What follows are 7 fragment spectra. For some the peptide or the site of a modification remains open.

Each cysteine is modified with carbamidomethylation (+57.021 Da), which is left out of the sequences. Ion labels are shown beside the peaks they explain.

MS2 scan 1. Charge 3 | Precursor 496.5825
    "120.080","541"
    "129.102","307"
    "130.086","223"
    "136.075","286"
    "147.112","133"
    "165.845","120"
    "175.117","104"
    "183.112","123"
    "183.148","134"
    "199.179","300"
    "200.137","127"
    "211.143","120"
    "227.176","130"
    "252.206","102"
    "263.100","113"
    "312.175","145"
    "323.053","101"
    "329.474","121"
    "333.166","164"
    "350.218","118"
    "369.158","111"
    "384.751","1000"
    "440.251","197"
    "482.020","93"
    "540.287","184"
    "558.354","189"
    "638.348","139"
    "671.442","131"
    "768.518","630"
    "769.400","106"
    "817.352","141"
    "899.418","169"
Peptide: no peptide assigned

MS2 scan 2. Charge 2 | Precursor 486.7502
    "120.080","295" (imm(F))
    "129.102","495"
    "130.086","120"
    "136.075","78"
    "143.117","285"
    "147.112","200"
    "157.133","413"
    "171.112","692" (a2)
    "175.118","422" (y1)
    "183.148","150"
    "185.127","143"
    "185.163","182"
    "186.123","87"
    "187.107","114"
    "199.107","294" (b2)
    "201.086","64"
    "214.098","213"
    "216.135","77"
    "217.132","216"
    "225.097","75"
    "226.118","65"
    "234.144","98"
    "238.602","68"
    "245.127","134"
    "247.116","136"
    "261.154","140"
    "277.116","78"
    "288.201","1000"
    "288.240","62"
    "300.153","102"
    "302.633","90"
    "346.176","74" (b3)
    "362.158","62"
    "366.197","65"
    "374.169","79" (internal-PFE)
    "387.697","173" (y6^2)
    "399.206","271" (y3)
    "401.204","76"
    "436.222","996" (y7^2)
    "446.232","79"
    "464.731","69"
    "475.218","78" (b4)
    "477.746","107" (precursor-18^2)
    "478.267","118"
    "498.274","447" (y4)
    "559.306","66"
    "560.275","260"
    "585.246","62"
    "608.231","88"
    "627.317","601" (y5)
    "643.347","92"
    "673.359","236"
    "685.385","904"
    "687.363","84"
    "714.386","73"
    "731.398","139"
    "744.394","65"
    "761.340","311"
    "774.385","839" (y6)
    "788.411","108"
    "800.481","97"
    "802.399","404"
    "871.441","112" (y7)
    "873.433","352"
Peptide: TPFEVSHR (high, 90%)
Modifications: none
Chemical formula: C43H65N13O13
Monoisotopic mass: 971.4825 Da
Matched intensity: 39%

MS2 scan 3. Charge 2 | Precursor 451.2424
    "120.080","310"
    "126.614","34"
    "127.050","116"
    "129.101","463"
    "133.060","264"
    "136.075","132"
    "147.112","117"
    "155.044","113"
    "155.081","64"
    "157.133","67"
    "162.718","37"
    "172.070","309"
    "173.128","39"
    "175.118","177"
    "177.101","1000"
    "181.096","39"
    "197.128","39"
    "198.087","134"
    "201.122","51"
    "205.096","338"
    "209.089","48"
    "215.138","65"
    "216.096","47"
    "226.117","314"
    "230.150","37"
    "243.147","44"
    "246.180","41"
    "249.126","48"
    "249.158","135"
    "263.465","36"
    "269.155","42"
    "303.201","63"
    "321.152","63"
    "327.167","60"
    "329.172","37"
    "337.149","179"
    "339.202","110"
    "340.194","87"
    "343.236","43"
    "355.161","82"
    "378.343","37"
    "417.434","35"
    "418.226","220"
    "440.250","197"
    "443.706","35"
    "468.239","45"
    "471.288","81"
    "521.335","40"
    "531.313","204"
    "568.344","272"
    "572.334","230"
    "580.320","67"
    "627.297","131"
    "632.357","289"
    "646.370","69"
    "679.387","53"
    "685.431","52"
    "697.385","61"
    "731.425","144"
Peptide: unassigned

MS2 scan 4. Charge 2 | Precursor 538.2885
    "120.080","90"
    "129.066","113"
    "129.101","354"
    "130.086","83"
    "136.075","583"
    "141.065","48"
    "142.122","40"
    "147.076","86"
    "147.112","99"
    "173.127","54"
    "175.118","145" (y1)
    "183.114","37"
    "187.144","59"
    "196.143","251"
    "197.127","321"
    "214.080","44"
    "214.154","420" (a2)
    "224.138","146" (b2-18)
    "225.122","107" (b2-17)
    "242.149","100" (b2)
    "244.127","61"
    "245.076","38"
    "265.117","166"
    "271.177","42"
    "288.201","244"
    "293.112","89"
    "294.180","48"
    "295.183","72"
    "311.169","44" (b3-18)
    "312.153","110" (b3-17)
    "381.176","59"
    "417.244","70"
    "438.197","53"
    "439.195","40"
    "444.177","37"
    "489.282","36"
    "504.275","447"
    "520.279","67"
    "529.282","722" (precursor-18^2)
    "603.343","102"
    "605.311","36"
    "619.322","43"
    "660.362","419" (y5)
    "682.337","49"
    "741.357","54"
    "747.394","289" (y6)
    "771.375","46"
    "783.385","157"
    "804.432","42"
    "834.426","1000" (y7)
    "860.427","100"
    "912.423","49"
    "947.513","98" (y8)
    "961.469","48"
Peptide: QISSKEIDR (moderate, 80%)

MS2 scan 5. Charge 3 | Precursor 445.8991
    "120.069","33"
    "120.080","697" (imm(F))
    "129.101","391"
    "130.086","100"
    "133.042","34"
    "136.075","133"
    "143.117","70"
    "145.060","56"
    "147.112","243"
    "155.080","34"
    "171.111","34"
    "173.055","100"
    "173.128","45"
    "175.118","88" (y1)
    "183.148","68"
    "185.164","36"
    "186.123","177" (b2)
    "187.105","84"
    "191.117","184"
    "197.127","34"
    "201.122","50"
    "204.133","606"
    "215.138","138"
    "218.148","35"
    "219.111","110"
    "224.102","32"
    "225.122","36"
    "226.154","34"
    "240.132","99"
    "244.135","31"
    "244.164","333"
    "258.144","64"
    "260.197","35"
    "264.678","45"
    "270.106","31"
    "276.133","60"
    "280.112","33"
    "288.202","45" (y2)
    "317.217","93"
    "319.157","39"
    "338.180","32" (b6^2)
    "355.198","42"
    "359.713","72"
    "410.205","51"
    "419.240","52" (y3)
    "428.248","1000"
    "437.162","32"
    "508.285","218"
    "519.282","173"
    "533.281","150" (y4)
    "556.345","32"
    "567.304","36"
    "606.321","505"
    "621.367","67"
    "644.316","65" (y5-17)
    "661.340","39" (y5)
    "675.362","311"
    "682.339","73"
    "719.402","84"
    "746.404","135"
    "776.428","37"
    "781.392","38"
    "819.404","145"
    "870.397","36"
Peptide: GKVDQFQNMIR (high, 85%)
Modifications: none
Chemical formula: C57H94N18O17S
Monoisotopic mass: 1334.6765 Da
Matched intensity: 17%

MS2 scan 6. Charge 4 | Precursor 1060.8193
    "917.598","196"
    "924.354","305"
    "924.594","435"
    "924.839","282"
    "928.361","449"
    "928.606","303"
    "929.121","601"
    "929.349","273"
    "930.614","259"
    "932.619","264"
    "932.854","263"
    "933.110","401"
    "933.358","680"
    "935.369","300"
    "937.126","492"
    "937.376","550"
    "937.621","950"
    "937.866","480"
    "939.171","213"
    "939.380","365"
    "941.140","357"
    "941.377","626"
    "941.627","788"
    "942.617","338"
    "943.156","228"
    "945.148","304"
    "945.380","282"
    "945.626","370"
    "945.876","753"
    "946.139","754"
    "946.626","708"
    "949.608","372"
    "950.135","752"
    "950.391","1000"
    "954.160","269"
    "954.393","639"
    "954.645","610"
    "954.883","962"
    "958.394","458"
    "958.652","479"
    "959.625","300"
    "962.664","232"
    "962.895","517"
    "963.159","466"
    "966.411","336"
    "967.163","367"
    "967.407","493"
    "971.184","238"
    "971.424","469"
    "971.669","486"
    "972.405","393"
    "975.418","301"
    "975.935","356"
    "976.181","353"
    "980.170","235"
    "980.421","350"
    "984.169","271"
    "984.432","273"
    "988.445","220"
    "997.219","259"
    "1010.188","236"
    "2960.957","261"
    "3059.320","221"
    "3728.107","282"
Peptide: not identified

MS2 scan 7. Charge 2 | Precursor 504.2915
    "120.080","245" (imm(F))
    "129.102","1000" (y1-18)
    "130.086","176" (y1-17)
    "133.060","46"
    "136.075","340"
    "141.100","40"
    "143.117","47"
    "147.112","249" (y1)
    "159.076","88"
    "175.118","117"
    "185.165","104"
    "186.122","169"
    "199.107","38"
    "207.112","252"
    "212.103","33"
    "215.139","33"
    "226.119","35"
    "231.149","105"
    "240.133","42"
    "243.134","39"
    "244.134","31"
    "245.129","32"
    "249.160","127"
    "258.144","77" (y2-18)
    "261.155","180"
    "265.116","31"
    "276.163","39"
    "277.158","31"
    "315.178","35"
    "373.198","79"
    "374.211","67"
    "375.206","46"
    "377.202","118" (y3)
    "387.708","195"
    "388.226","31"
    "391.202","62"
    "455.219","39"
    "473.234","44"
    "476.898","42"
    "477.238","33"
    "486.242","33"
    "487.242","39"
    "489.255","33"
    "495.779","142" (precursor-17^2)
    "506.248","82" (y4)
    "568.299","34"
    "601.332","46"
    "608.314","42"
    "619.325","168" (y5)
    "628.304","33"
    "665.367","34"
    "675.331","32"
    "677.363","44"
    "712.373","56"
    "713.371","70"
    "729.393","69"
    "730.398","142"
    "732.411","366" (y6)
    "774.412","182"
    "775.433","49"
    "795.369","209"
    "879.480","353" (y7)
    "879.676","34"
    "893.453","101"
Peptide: KFLLETEK (very high, 98%)
Modifications: none
Chemical formula: C47H78N10O14
Monoisotopic mass: 1006.5699 Da
Matched intensity: 43%

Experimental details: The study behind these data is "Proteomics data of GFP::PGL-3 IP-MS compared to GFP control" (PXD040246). The sample was sourced from Caenorhabditis elegans. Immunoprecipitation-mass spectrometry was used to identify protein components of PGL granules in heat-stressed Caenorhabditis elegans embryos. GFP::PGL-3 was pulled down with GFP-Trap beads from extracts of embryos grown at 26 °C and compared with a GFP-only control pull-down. Sample details: material: embryos; treatment: heat stress (26 °C); extract: GFP-Trap immunoprecipitation. The protease here was trypsin. Measured on Orbitrap Exploris 480 (HCD).